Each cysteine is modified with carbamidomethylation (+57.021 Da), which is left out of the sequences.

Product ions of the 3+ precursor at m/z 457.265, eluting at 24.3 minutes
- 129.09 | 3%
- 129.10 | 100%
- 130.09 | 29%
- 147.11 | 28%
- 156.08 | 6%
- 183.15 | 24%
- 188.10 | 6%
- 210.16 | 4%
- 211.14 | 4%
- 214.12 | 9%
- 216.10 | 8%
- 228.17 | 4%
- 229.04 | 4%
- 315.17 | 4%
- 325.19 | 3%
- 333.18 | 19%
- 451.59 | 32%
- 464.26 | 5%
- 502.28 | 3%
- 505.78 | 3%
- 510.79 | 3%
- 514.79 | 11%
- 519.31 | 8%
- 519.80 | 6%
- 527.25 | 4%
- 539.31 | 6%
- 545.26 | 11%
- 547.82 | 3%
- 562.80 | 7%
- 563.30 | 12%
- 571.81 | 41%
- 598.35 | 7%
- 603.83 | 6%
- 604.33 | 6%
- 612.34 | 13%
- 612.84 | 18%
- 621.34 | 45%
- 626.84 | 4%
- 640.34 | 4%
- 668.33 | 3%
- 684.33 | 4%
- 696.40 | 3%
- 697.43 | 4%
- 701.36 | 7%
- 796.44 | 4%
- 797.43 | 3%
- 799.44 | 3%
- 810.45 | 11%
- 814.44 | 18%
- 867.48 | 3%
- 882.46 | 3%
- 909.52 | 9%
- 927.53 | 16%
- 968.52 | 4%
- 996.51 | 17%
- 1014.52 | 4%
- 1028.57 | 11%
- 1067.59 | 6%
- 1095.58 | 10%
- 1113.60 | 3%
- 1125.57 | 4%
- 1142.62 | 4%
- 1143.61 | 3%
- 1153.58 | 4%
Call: KVNTLIRPDGEK, 0.99
Calculated monoisotopic mass: 1368.7725 Da
Share of listed intensity explained: 77%
Bond coverage: 10 of 11
Protein match: Large ribosomal subunit protein uL23 (RPL23A, P62750)
Measured neutral mass: 1368.773 Da
Peak assignments:
- 129.09 | 3% "unknown"
- 129.10 | 100% "y1-H2O"
- 130.09 | 29% "y1-NH3"
- 147.11 | 28% "y1"
- 156.08 | 6% "unknown"
- 183.15 | 24% "unknown"
- 188.10 | 6% "int. NT-CO"
- 210.16 | 4% "b2-H2O"
- 211.14 | 4% "b2-NH3"
- 214.12 | 9% "int. VN"
- 216.10 | 8% "int. NT"
- 228.17 | 4% "b2"
- 229.04 | 4% "unknown"
- 315.17 | 4% "y3-H2O"
- 325.19 | 3% "b3-NH3"
- 333.18 | 19% "y3"
- 451.59 | 32% "precursor-NH3(3+)"
- 464.26 | 5% "y8(2+)"
- 502.28 | 3% "unknown"
- 505.78 | 3% "y9-H2O(2+)"
- 510.79 | 3% "b9-NH3(2+)"
- 514.79 | 11% "y9(2+)"
- 519.31 | 8% "b9(2+)"
- 519.80 | 6% "unknown"
- 527.25 | 4% "y5-H2O"
- 539.31 | 6% "unknown"
- 545.26 | 11% "y5"
- 547.82 | 3% "b10(2+)"
- 562.80 | 7% "y10-H2O(2+)"
- 563.30 | 12% "y10-NH3(2+)"
- 571.81 | 41% "y10(2+)"
- 598.35 | 7% "unknown"
- 603.83 | 6% "b11-NH3(2+)"
- 604.33 | 6% "b11-NH3(2+) isotope"
- 612.34 | 13% "b11(2+)"
- 612.84 | 18% "y11-NH3(2+)"
- 621.34 | 45% "y11(2+)"
- 626.84 | 4% "unknown"
- 640.34 | 4% "unknown"
- 668.33 | 3% "unknown"
- 684.33 | 4% "y6-NH3"
- 696.40 | 3% "unknown"
- 697.43 | 4% "unknown"
- 701.36 | 7% "y6"
- 796.44 | 4% "y7-H2O"
- 797.43 | 3% "unknown"
- 799.44 | 3% "unknown"
- 810.45 | 11% "unknown"
- 814.44 | 18% "y7"
- 867.48 | 3% "unknown"
- 882.46 | 3% "unknown"
- 909.52 | 9% "y8-H2O"
- 927.53 | 16% "y8"
- 968.52 | 4% "unknown"
- 996.51 | 17% "unknown"
- 1014.52 | 4% "unknown"
- 1028.57 | 11% "y9"
- 1067.59 | 6% "unknown"
- 1095.58 | 10% "unknown"
- 1113.60 | 3% "unknown"
- 1125.57 | 4% "unknown"
- 1142.62 | 4% "y10"
- 1143.61 | 3% "unknown"
- 1153.58 | 4% "unknown"

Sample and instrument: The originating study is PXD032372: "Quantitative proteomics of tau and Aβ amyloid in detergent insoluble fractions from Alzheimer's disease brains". Source organism: Homo sapiens. Recorded for this sample: material: frontal cortex; clinical group: Alzheimer's disease. Enzyme: Lys-N. Acquisition details: instrument Orbitrap Eclipse, fragmentation HCD.